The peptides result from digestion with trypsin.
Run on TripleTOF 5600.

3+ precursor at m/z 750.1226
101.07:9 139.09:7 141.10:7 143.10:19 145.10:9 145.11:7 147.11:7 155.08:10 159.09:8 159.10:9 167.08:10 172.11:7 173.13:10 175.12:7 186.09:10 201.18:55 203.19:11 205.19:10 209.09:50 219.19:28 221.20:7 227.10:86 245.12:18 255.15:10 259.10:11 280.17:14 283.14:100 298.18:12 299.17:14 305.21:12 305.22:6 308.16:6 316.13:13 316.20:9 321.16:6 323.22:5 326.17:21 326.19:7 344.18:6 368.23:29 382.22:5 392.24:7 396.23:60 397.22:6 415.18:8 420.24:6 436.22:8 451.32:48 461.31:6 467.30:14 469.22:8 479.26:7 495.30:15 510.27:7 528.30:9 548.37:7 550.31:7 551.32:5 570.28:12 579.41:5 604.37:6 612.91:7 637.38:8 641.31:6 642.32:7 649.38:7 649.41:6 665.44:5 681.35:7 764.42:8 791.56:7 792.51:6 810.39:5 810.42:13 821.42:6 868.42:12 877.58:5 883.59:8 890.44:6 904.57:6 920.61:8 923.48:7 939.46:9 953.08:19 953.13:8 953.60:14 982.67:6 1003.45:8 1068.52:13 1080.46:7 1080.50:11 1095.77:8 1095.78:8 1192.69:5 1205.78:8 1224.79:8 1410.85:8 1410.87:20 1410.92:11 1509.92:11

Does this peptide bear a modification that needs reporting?
Yes, specifically acetylation on the N-terminus, an iTRAQ 8-plex tag on K13 and an iTRAQ 8-plex tag on K14.

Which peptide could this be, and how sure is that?
1. (ac)-TTVPGQLVWEIVK(itraq8)K(itraq8) | 0.99

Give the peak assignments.
159.09 (W immonium), 227.10 (b2-H2O), 245.12 (b2), 283.14 (internal PGQ), 326.17 (b3-H2O), 344.18 (b3), 396.23 (internal PGQL), 451.32 (y1), 495.30 (internal PGQLV), 612.91 (y5²⁺), 904.57 (y10²⁺), 953.08 (y11²⁺), 982.67 (y3), 1095.77 (y4), 1224.79 (y5), 1410.87 (y6)

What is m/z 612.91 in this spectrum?
m/z 612.91 is labelled y5²⁺, which refers to the last 5 residues (EIVKK), charge 2+.